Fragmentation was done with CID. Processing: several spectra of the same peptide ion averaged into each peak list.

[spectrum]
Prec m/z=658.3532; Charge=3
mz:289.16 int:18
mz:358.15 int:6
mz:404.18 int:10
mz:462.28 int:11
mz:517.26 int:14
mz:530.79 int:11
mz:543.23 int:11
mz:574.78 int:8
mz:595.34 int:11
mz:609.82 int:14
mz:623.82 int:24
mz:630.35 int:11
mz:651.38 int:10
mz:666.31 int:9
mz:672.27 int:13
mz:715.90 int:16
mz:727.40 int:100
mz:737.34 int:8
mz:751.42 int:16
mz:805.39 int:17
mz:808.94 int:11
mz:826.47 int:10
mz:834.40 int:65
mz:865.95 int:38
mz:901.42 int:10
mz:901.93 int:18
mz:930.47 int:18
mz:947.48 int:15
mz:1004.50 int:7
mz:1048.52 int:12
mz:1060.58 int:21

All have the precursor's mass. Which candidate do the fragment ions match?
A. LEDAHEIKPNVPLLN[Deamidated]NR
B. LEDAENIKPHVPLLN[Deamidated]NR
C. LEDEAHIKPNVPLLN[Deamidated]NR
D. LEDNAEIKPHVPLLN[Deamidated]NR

Choice D, LEDNAEIKPHVPLLN[Deamidated]NR. Counting the matched b and y ions gives 10 for A, 14 for B, 10 for C and 17 for D.

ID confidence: strong, 85%
Close rivals: LEDNAEIKPHVPLLNN[Deamidated]R (very weak, 15%)
Ions assigned, assuming the first:
| m/z | ion |
|---|---|
| 289.16 | y2 |
| 358.15 | b3 |
| 404.18 | y3 |
| 462.28 | KPHV internal |
| 517.26 | y4 |
| 530.79 | y9(2+) |
| 543.23 | b5 |
| 623.82 | b11(2+) |
| 630.35 | y5 |
| 651.38 | y11(2+) |
| 672.27 | b6 |
| 715.90 | y12(2+) |
| 727.40 | y6 |
| 751.42 | y13(2+) |
| 826.47 | y7 |
| 865.95 | y15(2+) |
| 930.47 | y16(2+) |
| 1060.58 | y9 |